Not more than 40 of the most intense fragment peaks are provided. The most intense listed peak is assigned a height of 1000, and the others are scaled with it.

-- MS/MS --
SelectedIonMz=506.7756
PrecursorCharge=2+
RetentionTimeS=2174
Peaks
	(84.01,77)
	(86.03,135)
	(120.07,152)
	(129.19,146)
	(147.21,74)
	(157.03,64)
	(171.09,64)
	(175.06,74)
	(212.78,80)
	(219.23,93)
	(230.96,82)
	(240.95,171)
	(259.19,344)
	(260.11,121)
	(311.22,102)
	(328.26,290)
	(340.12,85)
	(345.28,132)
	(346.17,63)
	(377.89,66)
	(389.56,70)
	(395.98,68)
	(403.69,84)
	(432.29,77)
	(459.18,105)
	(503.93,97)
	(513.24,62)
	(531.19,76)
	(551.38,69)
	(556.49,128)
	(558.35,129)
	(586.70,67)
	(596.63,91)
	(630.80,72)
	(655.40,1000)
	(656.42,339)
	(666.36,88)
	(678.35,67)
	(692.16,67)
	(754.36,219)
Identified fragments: 175.06 -> y1 | 345.28 -> y3 | 459.18 -> y4 | 558.35 -> y5 | 655.40 -> y6 | 754.36 -> y7 | 377.89 -> y7++ | 259.19 -> b2 | 157.03 -> y1-H2O | 240.95 -> b2-H2O | 340.12 -> b3-H2O | 230.96 -> a2 | 328.26 -> y6++ or y3-NH3 | 86.03 -> imm. L/I | 656.42 -> y6 M+1
Peptide call: EEVPVNIGR
How sure: high, 99%
Molecular formula: C43H73N13O15 | Mass error: +1.7 ppm | Share of listed intensity explained: 60% | Bond coverage: 6 of 8 | Precursor neutral mass: 1011.537 Da

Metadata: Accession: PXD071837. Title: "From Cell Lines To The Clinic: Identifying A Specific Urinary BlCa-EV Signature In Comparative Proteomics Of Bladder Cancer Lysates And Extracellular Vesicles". The sample was obtained from Homo sapiens. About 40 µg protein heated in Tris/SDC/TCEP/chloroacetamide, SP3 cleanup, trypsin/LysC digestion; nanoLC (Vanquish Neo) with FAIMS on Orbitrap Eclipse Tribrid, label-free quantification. Digestion of the proteins employed trypsin. Setup: Orbitrap Eclipse, HCD. Low-resolution MS/MS; allow 0.5 m/z on fragment masses.